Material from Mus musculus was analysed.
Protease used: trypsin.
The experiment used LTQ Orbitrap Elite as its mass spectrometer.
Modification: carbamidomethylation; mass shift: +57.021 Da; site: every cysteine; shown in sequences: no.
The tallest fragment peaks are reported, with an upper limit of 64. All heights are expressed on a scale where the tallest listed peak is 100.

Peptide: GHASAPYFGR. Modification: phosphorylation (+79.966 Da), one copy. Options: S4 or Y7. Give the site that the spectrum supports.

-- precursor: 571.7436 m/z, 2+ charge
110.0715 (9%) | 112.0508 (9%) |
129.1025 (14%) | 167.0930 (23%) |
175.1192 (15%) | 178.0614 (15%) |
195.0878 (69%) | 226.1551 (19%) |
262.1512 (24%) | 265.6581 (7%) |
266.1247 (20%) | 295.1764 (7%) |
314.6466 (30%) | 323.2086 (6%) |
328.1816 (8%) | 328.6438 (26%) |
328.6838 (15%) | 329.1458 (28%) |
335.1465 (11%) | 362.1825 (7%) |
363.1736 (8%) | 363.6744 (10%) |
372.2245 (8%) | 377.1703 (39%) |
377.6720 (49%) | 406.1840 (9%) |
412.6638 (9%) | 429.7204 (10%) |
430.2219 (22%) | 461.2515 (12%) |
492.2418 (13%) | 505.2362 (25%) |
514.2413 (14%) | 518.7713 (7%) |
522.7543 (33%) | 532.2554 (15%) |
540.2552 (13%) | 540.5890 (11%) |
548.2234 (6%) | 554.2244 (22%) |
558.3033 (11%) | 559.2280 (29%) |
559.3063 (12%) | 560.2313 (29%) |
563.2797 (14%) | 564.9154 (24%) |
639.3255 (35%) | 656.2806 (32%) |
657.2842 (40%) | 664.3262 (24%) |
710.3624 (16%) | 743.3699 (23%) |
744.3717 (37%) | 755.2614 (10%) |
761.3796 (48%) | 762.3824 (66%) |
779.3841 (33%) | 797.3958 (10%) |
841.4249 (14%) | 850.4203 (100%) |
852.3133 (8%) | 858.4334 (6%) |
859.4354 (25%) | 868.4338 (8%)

Answer: S4 (GHAS(ph)APYFGR). y(5) at 639.3255 and y(6) at 710.3624 will fit S4 but will not fit Y7.

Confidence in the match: 99%
Matched peaks: 175.1192 y(1); 639.3255 y(5); 710.3624 y(6); 195.0878 b(2); 266.1247 b(3); 362.1825 y(3)-NH3; 779.3841 y(7)-H3PO4; 850.4203 y(8)-H3PO4; 335.1465 b(4)-H3PO4; 406.1840 b(5)-H3PO4; 167.0930 a(2); 522.7543 prec-H3PO4++; 110.0715 H immonium